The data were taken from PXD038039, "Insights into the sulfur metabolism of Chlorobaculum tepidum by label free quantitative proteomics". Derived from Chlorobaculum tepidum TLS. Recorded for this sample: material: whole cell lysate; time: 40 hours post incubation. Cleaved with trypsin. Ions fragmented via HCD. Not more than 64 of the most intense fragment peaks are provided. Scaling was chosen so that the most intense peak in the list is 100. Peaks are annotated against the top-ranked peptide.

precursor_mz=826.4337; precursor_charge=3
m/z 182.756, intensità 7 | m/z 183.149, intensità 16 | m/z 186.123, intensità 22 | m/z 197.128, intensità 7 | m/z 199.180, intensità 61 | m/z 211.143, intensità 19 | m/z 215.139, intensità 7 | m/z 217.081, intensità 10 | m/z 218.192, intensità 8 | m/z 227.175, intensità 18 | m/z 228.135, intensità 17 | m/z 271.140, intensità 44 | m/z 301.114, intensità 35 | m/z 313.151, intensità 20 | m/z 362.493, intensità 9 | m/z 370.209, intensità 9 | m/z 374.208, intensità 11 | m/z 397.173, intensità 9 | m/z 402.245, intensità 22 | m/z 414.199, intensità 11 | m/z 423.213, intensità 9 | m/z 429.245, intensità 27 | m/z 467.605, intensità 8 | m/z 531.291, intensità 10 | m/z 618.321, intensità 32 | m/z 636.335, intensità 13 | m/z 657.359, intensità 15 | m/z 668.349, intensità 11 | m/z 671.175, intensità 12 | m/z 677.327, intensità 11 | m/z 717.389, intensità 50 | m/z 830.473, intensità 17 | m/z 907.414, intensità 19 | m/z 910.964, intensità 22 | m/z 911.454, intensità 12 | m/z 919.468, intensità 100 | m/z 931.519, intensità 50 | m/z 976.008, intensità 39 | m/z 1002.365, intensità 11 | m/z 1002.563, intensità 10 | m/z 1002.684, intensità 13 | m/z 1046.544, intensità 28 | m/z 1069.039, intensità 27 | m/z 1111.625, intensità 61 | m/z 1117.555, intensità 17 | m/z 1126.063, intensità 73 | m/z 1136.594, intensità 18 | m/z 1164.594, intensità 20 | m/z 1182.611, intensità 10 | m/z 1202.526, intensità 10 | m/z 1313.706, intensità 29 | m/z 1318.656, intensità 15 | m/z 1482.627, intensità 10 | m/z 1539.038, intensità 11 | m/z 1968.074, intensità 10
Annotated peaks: 183.149 is int(IP-CO), 197.128 is int(TI-H2O), 199.180 is a2, 211.143 is int(IP), 215.139 is int(TI), 217.081 is int(DT), 227.175 is b2, 228.135 is int(LN), 301.114 is int(NGE), 374.208 is int(PIY), 402.245 is y3, 414.199 is int(LNGE), 531.291 is y4, 618.321 is y5, 657.359 is y12++, 717.389 is y6, 830.473 is y7, 910.964 is y16-NH3++, 919.468 is y16++, 931.519 is y8, 976.008 is y17++, 1046.544 is y9, 1069.039 is y19++, 1117.555 is y20-NH3++, 1126.063 is y20++, 1136.594 is a10, 1164.594 is b10, 1182.611 is y21++, 1313.706 is y12, 1318.656 is b12
Possible sequences:
1) LLNGEIPIYEPGLDTIVSENLR with a sodium ion in place of a proton (+21.982 Da); the site is not settled 0.90
Species: Chlorobaculum tepidum; Observed mass: 2476.279 Da